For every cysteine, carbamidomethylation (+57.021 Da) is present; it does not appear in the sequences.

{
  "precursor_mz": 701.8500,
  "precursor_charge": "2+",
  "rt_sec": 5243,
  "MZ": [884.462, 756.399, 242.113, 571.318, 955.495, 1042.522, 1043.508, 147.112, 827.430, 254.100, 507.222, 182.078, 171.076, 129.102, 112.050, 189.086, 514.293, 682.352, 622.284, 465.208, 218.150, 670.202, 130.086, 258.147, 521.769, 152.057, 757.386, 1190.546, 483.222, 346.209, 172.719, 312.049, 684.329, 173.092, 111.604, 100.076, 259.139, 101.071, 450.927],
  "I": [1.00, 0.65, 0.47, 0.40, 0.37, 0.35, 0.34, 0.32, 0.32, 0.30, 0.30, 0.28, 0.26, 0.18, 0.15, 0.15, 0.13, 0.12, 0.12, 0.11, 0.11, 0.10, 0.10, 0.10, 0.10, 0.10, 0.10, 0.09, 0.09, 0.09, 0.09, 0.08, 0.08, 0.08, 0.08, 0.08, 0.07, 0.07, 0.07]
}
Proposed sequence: STATSAGAGQGPAGAAK
ID confidence: secure
PTMs: none
Elemental formula: C56H95N19O23
Theoretical neutral mass: 1401.6848 Da
Precursor error: +0.4 ppm
Bonds covered: 11 of 16
Observed mass: 1401.685 Da
Explained peaks: 101.071 [imm(Q)], 129.102 [y1-18], 130.086 [y1-17], 147.112 [y1], 171.076 [b2-18], 173.092 [internal TA], 189.086 [b2], 218.150 [y2], 242.113 [b3-18], 346.209 [y4], 514.293 [y6], 521.769 [y13^2], 571.318 [y7], 682.352 [y8-17], 756.399 [y9], 827.430 [y10], 884.462 [y11], 955.495 [y12], 1042.522 [y13]

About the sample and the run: The specimen is from Homo sapiens. Fragmentation: HCD.